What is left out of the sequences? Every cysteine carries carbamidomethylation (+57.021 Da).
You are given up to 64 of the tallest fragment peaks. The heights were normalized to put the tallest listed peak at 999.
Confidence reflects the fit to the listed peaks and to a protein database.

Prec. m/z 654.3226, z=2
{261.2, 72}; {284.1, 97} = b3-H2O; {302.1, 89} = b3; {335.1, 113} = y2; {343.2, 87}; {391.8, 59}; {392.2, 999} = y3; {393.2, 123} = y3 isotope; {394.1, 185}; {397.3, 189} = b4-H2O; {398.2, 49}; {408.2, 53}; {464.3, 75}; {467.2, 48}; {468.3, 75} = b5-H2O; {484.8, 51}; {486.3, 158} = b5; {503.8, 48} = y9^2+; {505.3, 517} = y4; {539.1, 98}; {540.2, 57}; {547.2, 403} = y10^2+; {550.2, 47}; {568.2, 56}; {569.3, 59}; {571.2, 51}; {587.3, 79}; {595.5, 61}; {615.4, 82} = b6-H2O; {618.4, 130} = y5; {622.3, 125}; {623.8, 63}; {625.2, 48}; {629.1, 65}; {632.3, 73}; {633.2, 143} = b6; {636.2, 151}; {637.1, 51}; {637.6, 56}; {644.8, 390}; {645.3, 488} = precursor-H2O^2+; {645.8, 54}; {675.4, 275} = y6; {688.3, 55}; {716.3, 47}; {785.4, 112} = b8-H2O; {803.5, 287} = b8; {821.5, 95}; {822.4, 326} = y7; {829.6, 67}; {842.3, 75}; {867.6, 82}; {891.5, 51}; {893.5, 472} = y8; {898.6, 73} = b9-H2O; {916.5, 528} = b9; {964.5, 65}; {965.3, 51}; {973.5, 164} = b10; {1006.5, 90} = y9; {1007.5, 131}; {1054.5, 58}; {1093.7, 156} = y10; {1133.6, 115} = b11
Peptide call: DVSLAM[Oxidation]GLLGCR (confident)
Calculated mass: 1306.6373 Da | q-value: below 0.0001 | Organism: Prymnesium parvum | Observed mass: 1306.631 Da | Order taken from the database: D1-V2

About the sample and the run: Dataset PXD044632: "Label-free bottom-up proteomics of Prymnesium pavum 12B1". The analysed material came from Prymnesium parvum. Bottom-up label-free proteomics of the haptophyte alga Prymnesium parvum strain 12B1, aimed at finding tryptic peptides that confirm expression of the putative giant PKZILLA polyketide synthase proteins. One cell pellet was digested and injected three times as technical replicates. Recorded for this sample: strain: 12B1; material: lyophilized cell pellet; extract: tryptic peptides (urea/SDS lysate). The peptides come from proteins digested with trypsin. Mass spectrometer: Orbitrap Fusion. Fragmentation method: CID. Fragment masses are of low resolution, good to about 0.5 m/z.